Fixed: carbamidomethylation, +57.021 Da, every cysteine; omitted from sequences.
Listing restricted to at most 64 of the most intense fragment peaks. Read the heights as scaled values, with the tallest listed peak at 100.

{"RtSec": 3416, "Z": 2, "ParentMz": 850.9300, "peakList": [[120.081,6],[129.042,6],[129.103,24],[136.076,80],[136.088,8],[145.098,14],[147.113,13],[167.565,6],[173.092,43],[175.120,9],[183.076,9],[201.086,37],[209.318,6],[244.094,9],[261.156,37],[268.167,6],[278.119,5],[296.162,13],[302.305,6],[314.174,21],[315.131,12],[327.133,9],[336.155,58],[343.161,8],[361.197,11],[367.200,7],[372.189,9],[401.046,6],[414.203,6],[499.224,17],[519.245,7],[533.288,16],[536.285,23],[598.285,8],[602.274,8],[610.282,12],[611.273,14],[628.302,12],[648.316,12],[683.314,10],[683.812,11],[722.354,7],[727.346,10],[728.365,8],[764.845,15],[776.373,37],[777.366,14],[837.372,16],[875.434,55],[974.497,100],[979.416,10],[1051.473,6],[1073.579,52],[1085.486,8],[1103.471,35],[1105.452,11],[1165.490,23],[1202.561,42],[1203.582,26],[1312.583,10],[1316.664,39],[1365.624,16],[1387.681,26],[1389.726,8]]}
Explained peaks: 175.120 is y1 +R; 361.197 is y2 +W; 533.288 is y4 +AT; 648.316 is y5 +D; 776.373 is y6 +Q; 875.434 is y7 +V; 974.497 is y8 +V; 1073.579 is y9 +V; 1316.664 is y11 +NE; 1387.681 is y12 +A; 201.086 is b2 +EA; 314.174 is b3 +I; 628.302 is b6 +ANE; 183.076 is b2-H2O; 296.162 is b3-H2O; 367.200 is b4-H2O; 610.282 is b6-H2O; 611.273 is b6-NH3; 173.092 is a2; 244.094 is int(NE); 315.131 is int(ANE); 343.161 is int(NEV); 414.203 is int(ANEV)
Rank 1: EAIANEVVVQDATWR (confidence 99%)
PTMs: none | Molecular formula: C74H117N21O25 | Calculated monoisotopic mass: 1699.8529 Da | Mass error: -4.4 ppm | Share of listed intensity explained: 46% | Backbone bonds with an ion: 11 of 14 | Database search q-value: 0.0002 | Protein's organism: Aspergillus oryzae | Precursor neutral mass: 1699.845 Da | Order not shown by the fragments: E1-A2, N5-E6, A12-T13

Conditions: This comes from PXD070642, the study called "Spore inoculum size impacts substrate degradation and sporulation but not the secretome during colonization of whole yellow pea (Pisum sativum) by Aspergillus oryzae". Organisms in this study: Lathyrus oleraceus and Aspergillus oryzae RIB40. Sample conditions: material: aqueous extract of colonized pea; time: 7 days; medium: whole yellow pea (solid-state fermentation). The protease used was trypsin. The instrument in this experiment was Orbitrap Exploris 480.